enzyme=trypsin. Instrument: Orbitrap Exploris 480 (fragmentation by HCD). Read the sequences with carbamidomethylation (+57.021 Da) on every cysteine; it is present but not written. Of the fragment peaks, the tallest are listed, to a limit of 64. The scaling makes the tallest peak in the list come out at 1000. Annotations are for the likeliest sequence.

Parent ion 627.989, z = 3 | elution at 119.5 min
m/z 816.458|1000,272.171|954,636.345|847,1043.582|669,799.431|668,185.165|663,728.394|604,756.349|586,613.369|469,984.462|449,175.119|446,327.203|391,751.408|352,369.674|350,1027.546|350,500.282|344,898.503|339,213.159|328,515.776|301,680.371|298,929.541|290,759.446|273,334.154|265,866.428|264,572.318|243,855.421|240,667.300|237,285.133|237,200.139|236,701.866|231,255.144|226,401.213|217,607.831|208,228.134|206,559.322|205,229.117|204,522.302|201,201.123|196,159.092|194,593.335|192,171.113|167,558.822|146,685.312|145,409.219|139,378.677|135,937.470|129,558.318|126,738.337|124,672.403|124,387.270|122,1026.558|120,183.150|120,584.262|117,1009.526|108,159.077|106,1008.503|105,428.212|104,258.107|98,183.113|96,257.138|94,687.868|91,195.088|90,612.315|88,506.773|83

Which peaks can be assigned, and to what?
175.12: y_1+ +R, 272.17: y_2+ +P, 401.21: y_3+ +E, 500.28: y_4+ +V, 613.37: y_5+ +L, 728.39: y_6+ +D, 799.43: y_7+ +A, 898.50: y_8+ +V, 1027.55: y_9+ +E, 285.13: b_2+ +HF, 584.26: b_5+ +PAM, 685.31: b_6+ +T, 756.35: b_7+ +A, 378.68: b_7++, 855.42: b_8+ +V, 428.21: b_8++, 984.46: b_9+ +E, 255.14: y_2-NH3+, 1009.53: y_9-H2O+, 667.30: b_6-H2O+, 334.15: b_6-H2O++, 738.34: b_7-H2O+, 369.67: b_7-H2O++, 257.14: a_2+, 171.11: internal-AV, 201.12: internal-VE-CO, 229.12: internal-VE

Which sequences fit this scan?
HFPAMTAVEVADLVEPR, confident, 99%
Another precursor seems to contribute: VINLGSLGDIVR, charge 2, m/z 628.37; its peaks: 213.16: b_2+, 327.20: b_3+, 387.27: y_3+, 559.32: y_5+, 672.40: y_6+, 816.46: y_8+, 929.54: y_9+, 1043.58: y_10+